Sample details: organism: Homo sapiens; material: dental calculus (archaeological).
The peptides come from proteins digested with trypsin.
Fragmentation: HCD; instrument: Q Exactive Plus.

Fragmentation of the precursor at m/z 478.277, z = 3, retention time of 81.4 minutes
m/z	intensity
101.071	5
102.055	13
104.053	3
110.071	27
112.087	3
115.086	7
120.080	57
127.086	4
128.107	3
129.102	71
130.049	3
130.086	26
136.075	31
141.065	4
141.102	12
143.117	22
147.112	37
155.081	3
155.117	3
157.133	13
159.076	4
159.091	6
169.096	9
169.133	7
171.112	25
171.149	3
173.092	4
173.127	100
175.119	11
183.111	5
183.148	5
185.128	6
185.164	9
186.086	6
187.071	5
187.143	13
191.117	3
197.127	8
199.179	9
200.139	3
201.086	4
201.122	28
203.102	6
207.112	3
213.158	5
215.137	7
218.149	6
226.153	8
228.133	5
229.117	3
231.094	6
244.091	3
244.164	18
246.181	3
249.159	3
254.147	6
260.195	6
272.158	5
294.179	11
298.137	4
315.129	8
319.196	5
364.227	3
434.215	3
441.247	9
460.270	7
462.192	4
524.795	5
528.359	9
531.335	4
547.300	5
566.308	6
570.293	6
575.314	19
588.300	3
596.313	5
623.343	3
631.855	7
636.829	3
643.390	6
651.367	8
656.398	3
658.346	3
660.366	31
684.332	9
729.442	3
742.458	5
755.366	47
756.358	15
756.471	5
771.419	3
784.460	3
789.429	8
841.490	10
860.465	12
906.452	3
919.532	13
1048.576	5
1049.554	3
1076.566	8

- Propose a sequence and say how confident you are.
  LGLTEYLDRKPK
Probability correct: 99%

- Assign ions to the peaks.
  immonium E at 102.055; immonium R-NH3 at 112.087; y1-H2O at 129.102; y1-NH3 at 130.086; immonium Y at 136.075; a2 at 143.117; y1 at 147.112; b2 at 171.112; y2-H2O at 226.153; y2 at 244.164; int(GLT-H2O) at 254.147; int(GLT) at 272.158; y7^2+ at 460.270; y8^2+ at 524.795; y4 at 528.359; y9-H2O^2+ at 566.308; y9^2+ at 575.314; y10-NH3^2+ at 623.343; y10^2+ at 631.855; y5 at 643.390; y11-H2O^2+ at 651.367; y11^2+ at 660.366; y6 at 756.471; y7 at 919.532; y8 at 1048.576

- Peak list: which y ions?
  y1, y2, y4, y5, y6, y7, y8, y9, y10 and y11.

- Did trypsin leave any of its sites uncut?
  missed=1; after R9.